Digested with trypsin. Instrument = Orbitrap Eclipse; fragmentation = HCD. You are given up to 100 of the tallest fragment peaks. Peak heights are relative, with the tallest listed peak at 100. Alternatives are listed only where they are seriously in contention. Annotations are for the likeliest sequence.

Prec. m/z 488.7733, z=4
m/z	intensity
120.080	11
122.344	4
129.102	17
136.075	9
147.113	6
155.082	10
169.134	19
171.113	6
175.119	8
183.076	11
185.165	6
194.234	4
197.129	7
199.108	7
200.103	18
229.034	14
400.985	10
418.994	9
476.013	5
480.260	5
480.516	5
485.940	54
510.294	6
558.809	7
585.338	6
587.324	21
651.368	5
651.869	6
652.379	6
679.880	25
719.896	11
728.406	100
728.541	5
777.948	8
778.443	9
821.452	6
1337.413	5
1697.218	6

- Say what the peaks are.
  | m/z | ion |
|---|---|
| 175.12 | y1 +R |
| 558.81 | y9²⁺ |
| 587.32 | y10²⁺ +G |
| 651.37 | y11²⁺ +K |
| 679.88 | y12²⁺ +G |
| 728.41 | y13²⁺ +P |
| 485.94 | y13³⁺ |
| 777.95 | y14²⁺ +V |
| 200.10 | b2 +AQ |
| 719.90 | y13-NH3²⁺ |
| 183.08 | b2-NH3 |
| 155.08 | internal PG |
| 169.13 | internal PV-CO |
| 171.11 | internal TP-CO |
| 197.13 | internal PV |
| 199.11 | internal TP |
| 120.08 | F immonium |
| 651.87 | y11²⁺ iso1 |
| 778.44 | y14²⁺ iso1 |

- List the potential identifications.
  AQTPVPGKGPFGREELLR (near certain)

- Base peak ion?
  m/z 728.406, ion y13²⁺, the last 13 residues (PGKGPFGREELLR), charge 2+.

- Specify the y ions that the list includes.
  y1, y9, y10, y11, y12, y13 and y14.

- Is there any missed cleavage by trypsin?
  The number of missed sites is 2: after K8 and R13.

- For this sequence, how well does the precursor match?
  That is an error of +0.1 ppm, since the calculated m/z is 488.7733.